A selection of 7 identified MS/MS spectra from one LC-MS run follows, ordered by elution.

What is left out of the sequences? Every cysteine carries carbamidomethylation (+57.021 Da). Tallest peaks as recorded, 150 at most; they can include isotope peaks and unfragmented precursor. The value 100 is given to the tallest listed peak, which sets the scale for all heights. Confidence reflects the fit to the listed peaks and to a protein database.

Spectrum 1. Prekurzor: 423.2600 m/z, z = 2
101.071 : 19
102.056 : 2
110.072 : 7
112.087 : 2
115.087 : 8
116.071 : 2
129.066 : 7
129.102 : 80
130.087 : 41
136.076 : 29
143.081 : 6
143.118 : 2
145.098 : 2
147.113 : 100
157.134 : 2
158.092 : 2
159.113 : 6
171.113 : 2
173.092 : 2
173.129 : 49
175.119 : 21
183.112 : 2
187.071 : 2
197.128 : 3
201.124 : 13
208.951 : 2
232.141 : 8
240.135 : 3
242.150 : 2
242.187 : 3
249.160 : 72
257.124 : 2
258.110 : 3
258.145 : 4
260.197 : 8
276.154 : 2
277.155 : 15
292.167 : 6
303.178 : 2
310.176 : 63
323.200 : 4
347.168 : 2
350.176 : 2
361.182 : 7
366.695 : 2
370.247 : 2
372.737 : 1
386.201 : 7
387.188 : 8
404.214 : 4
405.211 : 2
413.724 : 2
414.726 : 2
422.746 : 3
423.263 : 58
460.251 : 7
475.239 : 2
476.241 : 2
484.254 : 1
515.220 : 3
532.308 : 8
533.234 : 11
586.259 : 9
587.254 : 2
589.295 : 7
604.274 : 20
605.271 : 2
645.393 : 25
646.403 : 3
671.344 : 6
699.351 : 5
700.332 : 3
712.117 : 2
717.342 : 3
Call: TVLKQEK (very strong)
Source protein: Superkiller complex protein 3 (SKIC3, Q6PGP7); Organism: Homo sapiens
Peak identities:
101.071: imm(Q)
102.056: imm(E)
129.102: y1-H2O
130.087: y1-NH3
147.113: y1
173.129: a2
183.112: b2-H2O
201.124: b2
258.145: y2-H2O
276.154: y2
323.200: y5++
370.247: internal LKQ
372.737: y6++
386.201: y3-H2O
387.188: y3-NH3
404.214: y3
532.308: y4
645.393: y5

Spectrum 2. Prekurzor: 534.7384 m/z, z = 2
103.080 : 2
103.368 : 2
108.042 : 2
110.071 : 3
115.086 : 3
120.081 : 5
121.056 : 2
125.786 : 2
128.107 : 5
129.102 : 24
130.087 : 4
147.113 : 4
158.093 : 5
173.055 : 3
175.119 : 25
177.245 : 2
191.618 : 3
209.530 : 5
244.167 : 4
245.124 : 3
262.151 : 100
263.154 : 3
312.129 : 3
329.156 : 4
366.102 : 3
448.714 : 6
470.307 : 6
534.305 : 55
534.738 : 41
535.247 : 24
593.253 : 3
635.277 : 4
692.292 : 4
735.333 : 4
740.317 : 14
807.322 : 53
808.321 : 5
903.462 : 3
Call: GDRFSEDSR (very strong)
Source protein: Receptor-type tyrosine-protein phosphatase gamma (PTPRG, P23470); Organism: Homo sapiens
Peak identities:
120.081: imm(F)
158.093: y1-NH3
173.055: b2
175.119: y1
245.124: y2-NH3
262.151: y2
263.154: y2 iso1
312.129: b3-NH3
329.156: b3
448.714: y7++
534.738: prec++
593.253: y5
692.292: b6
740.317: y6
807.322: b7
808.321: b7 iso1

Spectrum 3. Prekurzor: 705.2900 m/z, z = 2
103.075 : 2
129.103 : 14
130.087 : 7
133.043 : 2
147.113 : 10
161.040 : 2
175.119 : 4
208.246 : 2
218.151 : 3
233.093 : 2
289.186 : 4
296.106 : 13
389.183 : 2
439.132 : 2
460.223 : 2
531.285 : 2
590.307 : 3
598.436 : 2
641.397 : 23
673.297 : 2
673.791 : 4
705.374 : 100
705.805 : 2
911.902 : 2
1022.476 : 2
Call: CYDEKM[+15.9949]YDAAK (strong)
Source protein: Clathrin heavy chain 1 (CLTC, Q00610); Organism: Homo sapiens
Peak identities:
129.103: y1-H2O
130.087: y1-NH3
133.043: a1
147.113: y1
218.151: y2
289.186: y3
296.106: a2
439.132: b3
1022.476: y9-CH4SO

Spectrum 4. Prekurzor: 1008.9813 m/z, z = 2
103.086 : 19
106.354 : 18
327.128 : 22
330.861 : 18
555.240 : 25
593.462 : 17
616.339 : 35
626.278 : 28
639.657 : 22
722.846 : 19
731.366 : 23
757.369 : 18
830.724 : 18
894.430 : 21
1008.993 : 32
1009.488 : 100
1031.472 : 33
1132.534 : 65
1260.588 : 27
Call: EQSLDALQTHYDELQAR (strong)
Source protein: Golgin subfamily A member 3 (GOLGA3, Q08378); Organism: Homo sapiens
Peak identities:
327.128: b3-H2O
555.240: b5-H2O
616.339: y5
626.278: b6-H2O
731.366: y6
757.369: b7
894.430: y7
1132.534: y9
1260.588: y10

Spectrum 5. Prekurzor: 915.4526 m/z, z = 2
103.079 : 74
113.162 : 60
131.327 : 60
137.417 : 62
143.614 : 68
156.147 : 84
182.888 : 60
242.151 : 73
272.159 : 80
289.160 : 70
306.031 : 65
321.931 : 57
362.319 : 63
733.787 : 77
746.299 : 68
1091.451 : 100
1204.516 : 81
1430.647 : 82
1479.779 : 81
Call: SALQIIINCVCGPDNR (strong)
Source protein: DDB1- and CUL4-associated factor 1 (DCAF1, Q9Y4B6); Organism: Homo sapiens
Peak identities:
272.159: b3
289.160: y2
1091.451: y9
1204.516: y10

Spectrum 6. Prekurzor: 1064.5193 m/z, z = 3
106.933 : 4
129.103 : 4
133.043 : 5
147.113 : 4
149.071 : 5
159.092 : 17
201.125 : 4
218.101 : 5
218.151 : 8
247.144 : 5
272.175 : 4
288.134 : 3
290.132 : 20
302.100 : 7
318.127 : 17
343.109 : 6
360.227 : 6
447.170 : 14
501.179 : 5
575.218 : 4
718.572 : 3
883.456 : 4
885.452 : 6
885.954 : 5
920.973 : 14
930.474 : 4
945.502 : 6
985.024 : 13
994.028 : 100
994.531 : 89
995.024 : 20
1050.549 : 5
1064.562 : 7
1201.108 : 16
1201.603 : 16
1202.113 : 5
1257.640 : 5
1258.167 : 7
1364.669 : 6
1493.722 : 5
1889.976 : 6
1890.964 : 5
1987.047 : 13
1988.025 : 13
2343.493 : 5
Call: WMEACLGEDLPPTTELEEGLRNGVYLAK (strong)
Source protein: Ras GTPase-activating-like protein IQGAP1 (IQGAP1, P46940); Organism: Homo sapiens
Peak identities:
129.103: y1-H2O
133.043: imm(C(cam))
147.113: y1
159.092: imm(W)
201.125: y2-NH3
218.151: y2
290.132: a2
302.100: internal GED
318.127: b2
447.170: b3
945.502: y17++
985.024: y18-H2O++
994.028: y18++
994.531: y18++ iso1
995.024: y18++ iso2
1201.108: y22++
1201.603: y22++ iso1
1202.113: y22++ iso2
1257.640: y23++
1364.669: y25-NH3++
1889.976: y17
1890.964: y17 iso1
1987.047: y18

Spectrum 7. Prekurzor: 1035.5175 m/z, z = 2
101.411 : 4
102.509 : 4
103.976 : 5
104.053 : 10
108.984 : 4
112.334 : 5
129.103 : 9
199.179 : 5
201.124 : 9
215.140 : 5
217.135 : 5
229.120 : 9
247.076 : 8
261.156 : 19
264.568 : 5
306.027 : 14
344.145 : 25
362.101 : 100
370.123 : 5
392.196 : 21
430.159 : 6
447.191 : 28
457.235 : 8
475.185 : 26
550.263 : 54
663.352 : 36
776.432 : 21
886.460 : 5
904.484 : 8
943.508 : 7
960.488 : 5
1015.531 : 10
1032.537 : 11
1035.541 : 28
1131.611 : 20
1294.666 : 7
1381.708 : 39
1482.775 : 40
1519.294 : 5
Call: MDDLLTSYVQQLLSAMNK (very strong)
Source protein: Unconventional myosin-VIIb (MYO7B, Q6PIF6); Organism: Homo sapiens
Peak identities:
104.053: imm(M)
129.103: y1-H2O
201.124: internal LS
215.140: internal LT
229.120: internal DL
247.076: b2
261.156: y2
344.145: internal DDL
362.101: b3
392.196: y3
447.191: a4
475.185: b4
550.263: y5
663.352: y6
776.432: y7
904.484: y8
1015.531: y9-NH3
1032.537: y9
1131.611: y10
1294.666: y11
1381.708: y12
1482.775: y13

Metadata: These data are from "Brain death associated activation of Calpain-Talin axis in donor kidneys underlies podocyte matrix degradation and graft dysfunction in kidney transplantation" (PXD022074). The specimen is from Homo sapiens. Biopsies homogenised in RIPA with inhibitors; pools of five per outcome separated by SDS-PAGE, lanes cut into horizontal slices, in-gel reduction, alkylation and trypsin digestion; nano-UHPLC-MS/MS on Q Exactive HF, label-free. The peptides result from digestion with trypsin. Instrument used: Q Exactive HF.